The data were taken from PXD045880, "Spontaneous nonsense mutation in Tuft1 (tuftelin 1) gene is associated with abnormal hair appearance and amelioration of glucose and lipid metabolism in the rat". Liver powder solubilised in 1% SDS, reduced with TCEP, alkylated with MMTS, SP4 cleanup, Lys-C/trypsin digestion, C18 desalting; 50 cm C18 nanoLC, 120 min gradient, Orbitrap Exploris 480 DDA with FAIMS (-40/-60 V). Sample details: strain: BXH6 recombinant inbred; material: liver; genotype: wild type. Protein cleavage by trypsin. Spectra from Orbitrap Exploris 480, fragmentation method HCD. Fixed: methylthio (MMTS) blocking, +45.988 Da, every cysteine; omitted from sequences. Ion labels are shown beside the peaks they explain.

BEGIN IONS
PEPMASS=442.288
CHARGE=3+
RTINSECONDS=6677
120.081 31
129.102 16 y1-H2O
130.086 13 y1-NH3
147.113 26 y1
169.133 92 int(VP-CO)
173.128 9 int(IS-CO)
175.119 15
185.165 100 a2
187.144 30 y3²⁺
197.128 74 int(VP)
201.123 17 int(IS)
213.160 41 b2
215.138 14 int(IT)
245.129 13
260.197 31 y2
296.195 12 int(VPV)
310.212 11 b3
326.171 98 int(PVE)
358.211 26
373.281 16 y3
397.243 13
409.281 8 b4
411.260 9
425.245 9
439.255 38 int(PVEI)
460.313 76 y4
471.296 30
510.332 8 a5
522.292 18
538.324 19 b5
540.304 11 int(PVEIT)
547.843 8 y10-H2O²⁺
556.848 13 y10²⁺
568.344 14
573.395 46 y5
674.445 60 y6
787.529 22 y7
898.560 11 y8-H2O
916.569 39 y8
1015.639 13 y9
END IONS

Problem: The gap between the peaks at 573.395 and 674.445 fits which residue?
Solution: Here the gap is 101.050, a match for threonine (T) with its residue mass of 101.048.

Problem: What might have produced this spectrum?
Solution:
* IVPVEITISLLK (confidence 99%)

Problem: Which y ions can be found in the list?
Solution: y1, y2, y3, y4, y5, y6, y7, y8, y9 and y10.

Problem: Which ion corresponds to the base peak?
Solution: The peak at m/z 185.165 is assigned to a2, which represents the first 2 residues (IV), charge 1+, minus CO.